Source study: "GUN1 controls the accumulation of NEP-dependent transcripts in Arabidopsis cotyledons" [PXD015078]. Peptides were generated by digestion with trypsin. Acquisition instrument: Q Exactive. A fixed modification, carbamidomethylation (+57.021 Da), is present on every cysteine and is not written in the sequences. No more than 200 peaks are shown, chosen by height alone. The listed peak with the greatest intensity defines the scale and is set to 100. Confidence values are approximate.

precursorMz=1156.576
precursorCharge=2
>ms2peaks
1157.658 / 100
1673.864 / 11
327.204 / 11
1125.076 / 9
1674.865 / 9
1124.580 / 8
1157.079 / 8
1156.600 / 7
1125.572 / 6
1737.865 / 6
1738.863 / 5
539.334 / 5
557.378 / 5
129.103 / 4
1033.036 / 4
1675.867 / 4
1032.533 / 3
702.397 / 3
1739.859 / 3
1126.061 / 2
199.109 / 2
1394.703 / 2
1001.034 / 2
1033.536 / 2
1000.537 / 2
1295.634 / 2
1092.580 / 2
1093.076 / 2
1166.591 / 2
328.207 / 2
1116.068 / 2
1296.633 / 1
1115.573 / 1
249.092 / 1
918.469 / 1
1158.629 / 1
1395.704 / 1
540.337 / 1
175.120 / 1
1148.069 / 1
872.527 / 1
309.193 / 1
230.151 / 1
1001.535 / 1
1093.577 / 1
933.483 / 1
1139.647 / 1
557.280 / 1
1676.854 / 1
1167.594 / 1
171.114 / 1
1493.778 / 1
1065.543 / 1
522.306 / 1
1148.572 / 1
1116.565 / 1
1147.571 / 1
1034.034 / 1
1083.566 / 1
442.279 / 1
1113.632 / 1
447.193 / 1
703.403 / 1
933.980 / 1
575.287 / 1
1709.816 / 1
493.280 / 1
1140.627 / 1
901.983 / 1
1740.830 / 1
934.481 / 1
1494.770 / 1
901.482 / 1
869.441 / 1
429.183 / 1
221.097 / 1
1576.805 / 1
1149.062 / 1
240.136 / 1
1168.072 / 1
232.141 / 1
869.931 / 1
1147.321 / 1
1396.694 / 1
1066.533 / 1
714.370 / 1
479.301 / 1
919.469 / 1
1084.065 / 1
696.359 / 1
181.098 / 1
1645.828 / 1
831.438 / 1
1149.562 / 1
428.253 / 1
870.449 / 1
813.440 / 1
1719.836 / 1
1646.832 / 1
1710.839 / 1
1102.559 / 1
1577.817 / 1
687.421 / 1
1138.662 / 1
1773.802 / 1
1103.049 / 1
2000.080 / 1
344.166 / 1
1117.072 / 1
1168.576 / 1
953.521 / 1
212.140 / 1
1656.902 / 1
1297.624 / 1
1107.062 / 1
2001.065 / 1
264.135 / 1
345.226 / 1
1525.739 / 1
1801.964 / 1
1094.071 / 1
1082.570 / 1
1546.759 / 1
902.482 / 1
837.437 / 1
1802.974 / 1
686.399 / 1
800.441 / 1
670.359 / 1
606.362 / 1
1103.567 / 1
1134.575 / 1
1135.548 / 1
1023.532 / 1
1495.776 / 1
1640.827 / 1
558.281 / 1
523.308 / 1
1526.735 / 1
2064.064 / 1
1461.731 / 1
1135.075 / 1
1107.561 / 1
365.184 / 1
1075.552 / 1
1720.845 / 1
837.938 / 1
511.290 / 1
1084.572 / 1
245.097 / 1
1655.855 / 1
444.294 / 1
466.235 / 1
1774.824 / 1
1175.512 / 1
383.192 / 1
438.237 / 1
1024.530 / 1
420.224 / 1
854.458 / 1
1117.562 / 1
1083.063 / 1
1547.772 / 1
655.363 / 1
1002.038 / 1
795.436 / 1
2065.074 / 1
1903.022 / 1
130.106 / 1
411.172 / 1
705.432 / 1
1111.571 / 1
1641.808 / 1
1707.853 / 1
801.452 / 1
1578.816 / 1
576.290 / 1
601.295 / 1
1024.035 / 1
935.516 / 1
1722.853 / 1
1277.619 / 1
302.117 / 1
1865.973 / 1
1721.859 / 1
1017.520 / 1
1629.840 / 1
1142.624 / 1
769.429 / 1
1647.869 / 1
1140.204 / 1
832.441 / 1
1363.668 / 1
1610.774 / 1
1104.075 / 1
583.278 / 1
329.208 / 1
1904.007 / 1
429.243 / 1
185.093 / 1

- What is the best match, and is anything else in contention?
  M(ox)TPTKPM(ox)VVETFSEYPPLGR [0.99]

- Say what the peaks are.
  175.120 y1, 185.093 b2-CH4SO, 221.097 a2, 232.141 y2, 249.092 b2, 309.193 PTK-H2O internal, 327.204 PTK internal, 328.207 PTK internal isotope, 329.208 PTK internal 2nd isotope, 344.166 PM(ox)V internal, 345.226 y3, 383.192 b4-CH4SO, 428.253 TPTK internal, 429.183 b4-H2O, 442.279 y4, 447.193 b4, 511.290 b5-CH4SO, 522.306 y5-NH3, 523.308 y5-NH3 isotope, 539.334 y5, 540.337 y5 isotope, 557.280 b5-H2O, 558.281 b5-H2O isotope, 575.287 b5, 576.290 b5 isotope, 670.359 PTKPM(ox)V internal, 702.397 y6, 703.403 y6 isotope, 831.438 y7, 832.441 y7 isotope, 837.437 y15-CH4SO++, 837.938 y15-CH4SO++ isotope, 869.441 y15++, 901.482 y16-CH4SO++, 901.983 y16-CH4SO++ isotope, 902.482 y16-CH4SO++ 2nd isotope, 918.469 y8, 919.469 y8 isotope, 933.483 y16++, 933.980 y16++ isotope, 934.481 y16++ 2nd isotope, 953.521 b9-CH4SO, 1000.537 y18-CH4SO++, 1001.034 y18-CH4SO++ isotope, 1001.535 y18-CH4SO++ 2nd isotope, 1002.038 y18-CH4SO++ 3rd isotope, 1017.520 b9, 1023.532 y18-H2O++, 1024.035 y18-H2O++ isotope, 1024.530 y18-H2O++ 2nd isotope, 1032.533 y18++, 1033.036 y18++ isotope, 1033.536 y18++ 2nd isotope, 1034.034 y18++ 3rd isotope, 1065.543 y9, 1124.580 p-CH4SO++, 1125.076 p-CH4SO++ isotope, 1125.572 p-CH4SO++ 2nd isotope, 1147.571 p-H2O++, 1148.069 p-NH3++, 1148.572 p-NH3++ isotope, 1166.591 y10, 1167.594 y10 isotope, 1277.619 y11-H2O, 1295.634 y11, 1296.633 y11 isotope, 1394.703 y12, 1395.704 y12 isotope, 1493.778 y13, 1494.770 y13 isotope, 1495.776 y13 2nd isotope, 1546.759 b14-CH4SO, 1547.772 b14-CH4SO isotope, 1576.805 y14-CH4SO, 1577.817 y14-CH4SO isotope, 1578.816 y14-CH4SO 2nd isotope, 1673.864 y15-CH4SO, 1674.865 y15-CH4SO isotope, 1675.867 y15-CH4SO 2nd isotope, 1709.816 b15-CH4SO, 1719.836 y15-H2O, 1720.845 y15-H2O isotope, 1721.859 y15-H2O 2nd isotope, 1722.853 y15-H2O 3rd isotope, 1737.865 y15, 1738.863 y15 isotope, 1739.859 y15 2nd isotope, 1773.802 b15, 1801.964 y16-CH4SO, 1802.974 y16-CH4SO isotope, 1865.973 y16, 2064.064 y18, 2065.074 y18 isotope

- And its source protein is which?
  Elongation factor 1-alpha 1 (A1, P0DH99), residues 392 to 411 (not unique: other genes encoding it, 5).

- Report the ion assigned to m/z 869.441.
  The ion at m/z 869.441 is y15++, corresponding to the last 15 residues (PMVVETFSEYPPLGR), charge 2+.